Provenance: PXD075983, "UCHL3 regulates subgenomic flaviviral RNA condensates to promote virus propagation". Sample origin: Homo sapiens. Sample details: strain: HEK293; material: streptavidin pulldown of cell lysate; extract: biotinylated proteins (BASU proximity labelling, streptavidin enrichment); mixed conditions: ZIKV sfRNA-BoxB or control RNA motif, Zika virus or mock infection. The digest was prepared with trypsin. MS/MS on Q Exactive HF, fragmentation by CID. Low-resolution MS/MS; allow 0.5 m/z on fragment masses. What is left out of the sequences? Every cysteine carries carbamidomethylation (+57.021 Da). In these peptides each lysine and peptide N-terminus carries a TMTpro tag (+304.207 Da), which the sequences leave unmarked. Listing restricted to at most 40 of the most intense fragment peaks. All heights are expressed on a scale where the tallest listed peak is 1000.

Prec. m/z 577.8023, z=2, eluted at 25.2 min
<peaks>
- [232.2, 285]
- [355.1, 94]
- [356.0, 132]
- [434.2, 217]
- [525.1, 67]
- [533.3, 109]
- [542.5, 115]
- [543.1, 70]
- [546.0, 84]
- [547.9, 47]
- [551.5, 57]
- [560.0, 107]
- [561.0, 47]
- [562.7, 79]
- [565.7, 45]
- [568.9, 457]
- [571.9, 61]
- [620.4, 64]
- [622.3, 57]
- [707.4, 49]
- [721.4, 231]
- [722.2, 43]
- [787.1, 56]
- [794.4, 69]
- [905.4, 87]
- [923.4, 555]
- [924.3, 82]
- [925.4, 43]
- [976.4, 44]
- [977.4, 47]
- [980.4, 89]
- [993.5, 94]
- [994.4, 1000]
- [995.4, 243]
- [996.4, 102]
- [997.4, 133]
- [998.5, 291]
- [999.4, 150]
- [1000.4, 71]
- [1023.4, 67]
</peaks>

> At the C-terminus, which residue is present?
Arginine, symbol R.

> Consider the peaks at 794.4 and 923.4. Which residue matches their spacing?
Subtraction gives 129.0, which matches the residue mass of glutamate (E) (129.0).

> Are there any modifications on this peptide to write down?
None.

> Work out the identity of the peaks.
{"232.2": "y2 +GR", "622.3": "y6", "721.4": "y7 +V", "434.2": "b1 +E", "533.3": "b2 +V", "620.4": "b3 +S", "707.4": "b4 +S", "794.4": "b5 +S", "923.4": "b6 +E", "980.4": "b7 +G", "905.4": "b6-H2O", "568.9": "parent-H2O++", "722.2": "y7 isotope", "924.3": "b6 isotope"}

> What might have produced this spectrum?
EVSSSEGR (very high, 99%)

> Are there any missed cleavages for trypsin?
Zero missed sites.

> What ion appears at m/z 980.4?
For m/z 980.4, the assignment is b7: the first 7 residues (EVSSSEG), charge 1+.

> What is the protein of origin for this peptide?
Ras-related protein Rap-2a (RAP2A, P10114), residues 125 to 132.